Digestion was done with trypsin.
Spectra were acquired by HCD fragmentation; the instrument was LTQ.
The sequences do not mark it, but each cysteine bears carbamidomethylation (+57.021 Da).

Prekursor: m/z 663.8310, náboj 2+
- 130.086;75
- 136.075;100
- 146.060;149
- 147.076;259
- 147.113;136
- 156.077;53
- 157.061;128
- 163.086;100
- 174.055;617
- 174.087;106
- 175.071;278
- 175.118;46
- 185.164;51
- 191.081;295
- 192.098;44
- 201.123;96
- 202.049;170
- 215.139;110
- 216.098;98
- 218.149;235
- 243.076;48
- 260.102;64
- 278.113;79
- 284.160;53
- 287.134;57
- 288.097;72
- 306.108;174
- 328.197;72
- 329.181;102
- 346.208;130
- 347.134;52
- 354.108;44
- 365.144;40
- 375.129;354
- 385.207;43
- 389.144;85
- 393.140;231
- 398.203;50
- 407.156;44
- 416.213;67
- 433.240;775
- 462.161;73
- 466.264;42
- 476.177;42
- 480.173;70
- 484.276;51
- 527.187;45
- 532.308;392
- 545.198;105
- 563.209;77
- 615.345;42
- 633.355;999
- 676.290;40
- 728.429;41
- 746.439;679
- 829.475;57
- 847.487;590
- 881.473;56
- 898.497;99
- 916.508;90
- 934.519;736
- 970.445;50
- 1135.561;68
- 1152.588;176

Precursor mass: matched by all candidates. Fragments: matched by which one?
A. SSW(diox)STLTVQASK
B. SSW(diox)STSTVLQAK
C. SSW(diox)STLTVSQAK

Option: C; peptide: SSW(diox)STLTVSQAK. Number of matched b and y ions: 11 for A, 10 for B and 13 for C.

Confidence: 90%
Peaks accounted for: 130.09 [y1-NH3]; 147.08 [a2]; 147.11 [y1]; 157.06 [b2-H2O]; 175.07 [b2]; 201.12 [y2-NH3]; 215.14 [int(TL)]; 216.10 [int(SQ)]; 218.15 [y2]; 278.11 [int(SW(diox)-CO)]; 287.13 [int(SQA)]; 288.10 [int(SW(diox)-H2O)]; 306.11 [int(SW(diox))]; 328.20 [y3-H2O]; 329.18 [y3-NH3]; 346.21 [y3]; 365.14 [a3]; 375.13 [b3-H2O]; 389.14 [int(W(diox)ST-H2O)]; 393.14 [b3]; 407.16 [int(W(diox)ST)]; 416.21 [y4-NH3]; 433.24 [y4]; 462.16 [b4-H2O]; 480.17 [b4]; 532.31 [y5]; 563.21 [b5-H2O]; 615.35 [y6-H2O]; 633.36 [y6]; 676.29 [b6-H2O]; 728.43 [y7-H2O]; 746.44 [y7]; 829.48 [y8-H2O]; 847.49 [y8]; 916.51 [y9-H2O]; 934.52 [y9]; 1135.56 [y10-NH3]; 1152.59 [y10]